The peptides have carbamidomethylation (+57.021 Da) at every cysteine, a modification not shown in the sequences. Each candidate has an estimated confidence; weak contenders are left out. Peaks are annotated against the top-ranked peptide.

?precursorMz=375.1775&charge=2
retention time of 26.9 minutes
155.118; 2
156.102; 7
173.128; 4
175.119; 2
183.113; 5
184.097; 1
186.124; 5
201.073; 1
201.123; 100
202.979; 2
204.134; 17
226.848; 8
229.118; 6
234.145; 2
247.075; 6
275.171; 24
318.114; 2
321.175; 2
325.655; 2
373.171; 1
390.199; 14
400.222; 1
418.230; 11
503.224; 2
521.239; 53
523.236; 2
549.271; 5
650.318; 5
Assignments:
204.134: y2 +GK
275.171: y3 +A
390.199: y4 +D
521.239: y5 +M
229.118: b2 +DI
186.124: y2-18
373.171: y4-17
503.224: y5-18
201.123: a2
247.075: MD internal
318.114: MDA internal
Call: DIMDAGK, 99%
Modifications: none
Calculated monoisotopic mass: 748.3425 Da
Precursor mass error: -2.8 ppm
Explained intensity: 79%
Bond coverage: 4 of 6
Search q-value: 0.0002
Protein's organism: Escherichia coli

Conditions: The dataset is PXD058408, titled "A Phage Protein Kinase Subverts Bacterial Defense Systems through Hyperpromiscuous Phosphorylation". The origin of the sample is Escherichia coli. Conditions of this sample: material: cells. Digestion was done with trypsin. Ion dissociation was performed by HCD.